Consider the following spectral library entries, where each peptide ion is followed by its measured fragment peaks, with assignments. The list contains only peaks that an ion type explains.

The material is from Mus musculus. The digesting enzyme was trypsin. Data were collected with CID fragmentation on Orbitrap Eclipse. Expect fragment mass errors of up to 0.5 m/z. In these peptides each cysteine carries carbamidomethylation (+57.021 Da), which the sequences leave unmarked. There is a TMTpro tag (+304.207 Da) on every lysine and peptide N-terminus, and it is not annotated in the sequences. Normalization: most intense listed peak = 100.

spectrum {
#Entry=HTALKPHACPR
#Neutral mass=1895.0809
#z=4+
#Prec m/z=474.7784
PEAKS
580.4;100.0% (b5 2+)
369.3;75.6% (y6 2+)
387.4;62.8% (b5 3+)
737.3;53.1% (y6)
503.4;28.8% (y4)
642.1;24.6% (y8 2+)
585.4;21.4% (y7 2+)
320.7;17.6% (y5 2+)
364.4;17.2% (b4 2+)
272.2;16.8% (y2)
307.9;14.3% (b3 2+)
738.3;11.5% (y6 isotope)
}
Chance of being right: 0.99

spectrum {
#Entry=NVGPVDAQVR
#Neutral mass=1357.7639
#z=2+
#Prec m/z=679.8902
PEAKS
473.3;100.0% (y4)
886.5;83.1% (b6)
940.6;35.5% (y9)
841.5;29.9% (y8)
419.2;20.1% (b1)
518.3;17.3% (b2)
655.4;13.9% (b4-NH3)
771.4;13.3% (b5)
784.4;11.3% (y7)
941.5;10.8% (y9 isotope)
1085.5;8.7% (b8)
922.5;8.5% (y9-H2O)
1184.6;7.3% (b9)
490.2;6.8% (a2)
669.3;6.1% (y6-H2O)
}
Chance of being right: 0.99

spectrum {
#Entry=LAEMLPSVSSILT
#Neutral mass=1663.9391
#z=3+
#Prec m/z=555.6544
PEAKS
431.8;100.0% (b5 2+)
773.5;51.9% (b12 2+)
749.5;44.7% (b4)
803.4;41.7% (y8)
862.5;37.7% (b5)
707.9;25.8% (b11-H2O 2+)
716.9;15.5% (b11 2+)
618.4;15.4% (b3)
617.0;13.1% (b9 2+)
375.3;9.2% (b4 2+)
660.4;4.4% (b10 2+)
}
Chance of being right: 0.99